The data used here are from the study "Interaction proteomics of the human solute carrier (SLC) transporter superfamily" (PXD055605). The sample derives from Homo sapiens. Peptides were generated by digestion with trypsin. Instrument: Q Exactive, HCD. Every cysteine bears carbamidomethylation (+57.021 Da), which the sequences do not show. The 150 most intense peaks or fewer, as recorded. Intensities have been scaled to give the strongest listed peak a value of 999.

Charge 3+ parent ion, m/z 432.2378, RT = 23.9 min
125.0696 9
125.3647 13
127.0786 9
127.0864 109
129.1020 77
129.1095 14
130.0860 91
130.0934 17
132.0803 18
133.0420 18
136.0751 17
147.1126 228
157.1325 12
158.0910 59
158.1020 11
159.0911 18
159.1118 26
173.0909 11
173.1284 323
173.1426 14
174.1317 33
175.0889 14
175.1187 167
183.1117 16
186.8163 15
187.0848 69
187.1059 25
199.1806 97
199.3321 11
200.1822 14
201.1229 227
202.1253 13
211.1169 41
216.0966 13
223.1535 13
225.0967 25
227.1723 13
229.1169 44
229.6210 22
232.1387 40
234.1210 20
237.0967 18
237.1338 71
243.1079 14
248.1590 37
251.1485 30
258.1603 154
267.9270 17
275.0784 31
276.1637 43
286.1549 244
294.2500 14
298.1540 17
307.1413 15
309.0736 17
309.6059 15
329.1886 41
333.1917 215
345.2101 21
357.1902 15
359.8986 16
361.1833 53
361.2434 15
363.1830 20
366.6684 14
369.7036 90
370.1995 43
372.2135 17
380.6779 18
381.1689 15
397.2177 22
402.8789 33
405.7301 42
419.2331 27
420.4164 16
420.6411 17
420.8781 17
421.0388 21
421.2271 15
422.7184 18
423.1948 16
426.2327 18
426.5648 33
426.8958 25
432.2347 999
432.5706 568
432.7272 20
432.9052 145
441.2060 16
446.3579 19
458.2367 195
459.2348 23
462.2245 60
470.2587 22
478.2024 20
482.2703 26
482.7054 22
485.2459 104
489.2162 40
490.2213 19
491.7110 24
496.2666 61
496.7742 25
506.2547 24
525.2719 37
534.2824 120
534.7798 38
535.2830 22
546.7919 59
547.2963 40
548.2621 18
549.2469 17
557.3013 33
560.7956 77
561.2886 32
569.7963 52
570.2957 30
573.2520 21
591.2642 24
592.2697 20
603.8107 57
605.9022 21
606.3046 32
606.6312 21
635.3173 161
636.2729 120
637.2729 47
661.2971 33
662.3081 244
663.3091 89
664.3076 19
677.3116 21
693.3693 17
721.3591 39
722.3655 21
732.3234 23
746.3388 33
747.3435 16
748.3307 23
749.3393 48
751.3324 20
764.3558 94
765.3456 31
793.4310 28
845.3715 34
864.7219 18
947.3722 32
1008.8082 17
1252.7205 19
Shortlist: {"AREQPRVPGER": "99%"}
Mods: none
Calculated monoisotopic mass: 1293.6902 Da
Mass error: +1.1 ppm
Backbone bonds with an ion: 8 of 10
Protein: Solute carrier family 15 member 3 (SLC15A3, Q8IY34)
Taxon: Homo sapiens
Precursor neutral mass: 1293.692 Da
Fragment assignments: 158.0910 y1-NH3, 175.1187 y1, 211.1169 b2-NH3, 234.1210 b4-H2O^2+, 286.1549 y2-H2O, 329.1886 a3, 357.1902 b3, 361.1833 y3, 369.7036 b6^2+, 397.2177 y7-NH3^2+, 405.7301 y7^2+, 419.2331 b7^2+, 426.2327 prec-H2O^3+, 426.5648 prec-NH3^3+, 426.8958 prec-NH3^3+ 13C, 432.2347 prec^3+, 432.5706 prec^3+ 13C, 432.9052 prec^3+ 13C2, 441.2060 y4-NH3, 458.2367 y4, 485.2459 b4, 496.2666 b9^2+, 525.2719 y9-H2O^2+, 534.2824 y9^2+, 534.7798 y9^2+ 13C, 535.2830 y9^2+ 13C2, 557.3013 y5, 560.7956 b10^2+, 603.8107 y10-NH3^2+, 793.4310 y7-NH3